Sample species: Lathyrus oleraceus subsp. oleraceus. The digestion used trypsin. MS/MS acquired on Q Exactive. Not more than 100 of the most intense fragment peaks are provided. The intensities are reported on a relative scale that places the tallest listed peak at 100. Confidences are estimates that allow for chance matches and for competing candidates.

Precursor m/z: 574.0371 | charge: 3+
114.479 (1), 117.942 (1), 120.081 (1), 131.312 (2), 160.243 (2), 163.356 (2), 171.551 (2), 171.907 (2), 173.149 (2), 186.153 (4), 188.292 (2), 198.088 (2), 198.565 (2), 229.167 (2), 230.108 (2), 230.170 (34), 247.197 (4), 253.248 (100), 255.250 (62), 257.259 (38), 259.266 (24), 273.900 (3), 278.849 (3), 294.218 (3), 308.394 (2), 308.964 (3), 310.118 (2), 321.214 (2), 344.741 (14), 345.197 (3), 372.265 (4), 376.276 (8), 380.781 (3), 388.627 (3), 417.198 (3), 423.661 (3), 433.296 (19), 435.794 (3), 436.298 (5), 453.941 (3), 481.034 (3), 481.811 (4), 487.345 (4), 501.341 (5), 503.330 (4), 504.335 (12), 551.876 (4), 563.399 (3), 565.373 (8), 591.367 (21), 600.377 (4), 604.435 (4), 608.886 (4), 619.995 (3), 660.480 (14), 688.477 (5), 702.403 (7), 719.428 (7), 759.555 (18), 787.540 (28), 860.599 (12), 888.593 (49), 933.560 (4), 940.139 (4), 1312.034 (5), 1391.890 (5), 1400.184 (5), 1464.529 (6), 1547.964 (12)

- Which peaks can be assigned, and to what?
  376.276  y1 +K(+229.16)
433.296  y2 +G
504.335  y3 +A
591.367  y4 +S
719.428  y5 +Q
933.560  y7 +TI
294.218  b1^2 +(+229.16)-K(+229.16)
688.477  b2 +T
344.741  b2^2
787.540  b3 +V
888.593  b4 +T
501.341  b5^2 +I
565.373  b6^2 +Q
608.886  b7^2 +S
702.403  y5-NH3
435.794  b4-H2O^2
600.377  b7-NH3^2
660.480  a2
759.555  a3
860.599  a4
230.170  cleaved tag

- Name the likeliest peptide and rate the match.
  (+229.16)-K(+229.16)TVTIQSAGK(+229.16), 99%

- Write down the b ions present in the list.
  b1, b2, b3, b4, b5, b6 and b7.

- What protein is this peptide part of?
  60S ribosomal protein L28-2 (KIW84_058102, A0A9D5ANL3, Pisum sativum), residues 87 to 96.

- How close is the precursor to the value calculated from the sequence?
  Calc. m/z 574.0360, error +1.8 ppm.